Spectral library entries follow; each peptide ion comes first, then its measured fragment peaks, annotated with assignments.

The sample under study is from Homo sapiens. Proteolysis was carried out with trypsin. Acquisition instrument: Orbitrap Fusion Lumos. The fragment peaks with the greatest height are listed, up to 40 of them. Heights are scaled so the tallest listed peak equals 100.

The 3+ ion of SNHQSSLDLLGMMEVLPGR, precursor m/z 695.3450
175.118 (18) (y1),
233.165 (49),
246.411 (14),
312.162 (18) (y3-NH3),
329.193 (100) (y3),
442.278 (72) (y4),
491.731 (22) (b9++),
541.345 (79) (y5),
632.259 (17),
670.387 (88) (y6),
801.431 (82) (y7),
869.372 (71) (b8),
870.387 (22),
932.483 (19) (y8),
951.529 (52),
982.464 (58) (b9),
989.486 (82) (y9),
1038.575 (31),
1125.605 (43),
1152.564 (51) (b11),
1283.616 (18) (b12)
Posterior probability: 99%